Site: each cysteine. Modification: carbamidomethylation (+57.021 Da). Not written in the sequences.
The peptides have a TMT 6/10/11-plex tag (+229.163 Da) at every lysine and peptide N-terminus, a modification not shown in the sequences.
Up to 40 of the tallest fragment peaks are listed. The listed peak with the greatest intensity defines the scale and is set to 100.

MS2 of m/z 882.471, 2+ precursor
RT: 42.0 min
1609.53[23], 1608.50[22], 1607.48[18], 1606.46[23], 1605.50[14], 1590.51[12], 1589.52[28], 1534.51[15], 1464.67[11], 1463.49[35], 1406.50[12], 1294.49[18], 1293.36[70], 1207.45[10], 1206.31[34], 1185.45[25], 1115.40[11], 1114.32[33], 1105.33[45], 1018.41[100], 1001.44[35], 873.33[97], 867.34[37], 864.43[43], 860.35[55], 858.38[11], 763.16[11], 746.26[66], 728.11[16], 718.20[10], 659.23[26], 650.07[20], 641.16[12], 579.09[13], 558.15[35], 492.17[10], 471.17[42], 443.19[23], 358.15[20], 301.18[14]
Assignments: 492.17: y4, 579.09: y5, 650.07: y6, 763.16: y7, 1018.41: y10, 1105.33: y11, 1206.31: y12, 1293.36: y13, 1406.50: y14, 1463.49: y15, 301.18: b1, 358.15: b2, 471.17: b3, 558.15: b4, 659.23: b5, 746.26: b6, 1001.44: b9, 1114.32: b10, 1185.45: b11, 1589.52: b15, 641.16: b5-H2O, 728.11: b6-H2O, 443.19: a3, 718.20: a6, 873.33: precursor-H2O^2, 1115.40: b10 iso1, 1207.45: y12 iso1, 1294.49: y13 iso1, 1464.67: y15 iso1, 1590.51: b15 iso1
First choice: AGLSTSPSAIASTSER
Confidence: 99%
Mods: only the fixed ones | Molecular formula: C70[13C]4H127N20[15N]O28 | Calculated mass: 1762.9264 Da | Explained intensity: 77% | Backbone bonds with an ion: 11 of 15 | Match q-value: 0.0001 | Taxon: Mus musculus | Order not fixed by the main ion series: P7-A9, T13-E15

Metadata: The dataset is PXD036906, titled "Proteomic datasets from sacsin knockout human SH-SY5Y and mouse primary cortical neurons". The sample originates from Mus musculus. Proteins were subjected to digestion with trypsin. Which fragmentation method? CID. Fragment masses are of low resolution, good to about 0.5 m/z.